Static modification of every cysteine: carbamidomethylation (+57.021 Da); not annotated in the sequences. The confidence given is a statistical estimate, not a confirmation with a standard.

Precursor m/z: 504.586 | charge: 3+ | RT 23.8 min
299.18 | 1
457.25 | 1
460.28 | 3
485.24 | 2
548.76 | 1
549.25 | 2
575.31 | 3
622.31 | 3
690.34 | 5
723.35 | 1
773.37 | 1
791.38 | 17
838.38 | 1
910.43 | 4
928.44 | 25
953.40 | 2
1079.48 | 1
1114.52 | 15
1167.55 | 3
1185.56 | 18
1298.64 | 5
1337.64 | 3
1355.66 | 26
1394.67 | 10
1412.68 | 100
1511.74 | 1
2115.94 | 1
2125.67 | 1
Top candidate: VGGLAWHTDDATLR (99%)
PTMs: none | Molecular formula: C66H102N20O21 | Theoretical neutral mass: 1510.7528 Da | Backbone bonds with an ion: 11 of 13 | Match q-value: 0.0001 | Source protein: RRM domain-containing protein (PDIGIT_LOCUS2081, A0A9W4U7F3) | Location: 6-19 | Protein's organism: Periconia digitata | Observed mass: 1510.736 Da | Specificity: one end was not made by the enzyme
Assignments: 460.28 [y4]; 548.76 [y9-H2O^2]; 549.25 [y9-NH3^2]; 575.31 [y5]; 690.34 [y6]; 773.37 [y7-H2O]; 791.38 [y7]; 910.43 [y8-H2O]; 928.44 [y8]; 1114.52 [y9]; 1167.55 [y10-H2O]; 1185.56 [y10]; 1298.64 [y11]; 1337.64 [b13]; 1355.66 [y12]; 1394.67 [y13-H2O]; 1412.68 [y13]; 1511.74 [p]

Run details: This sample is of Periconia digitata origin. The sample: strain: Y3 (CNCM I-4278); material: mycelium. The peptides come from proteins digested with trypsin. The instrument was timsTOF Pro.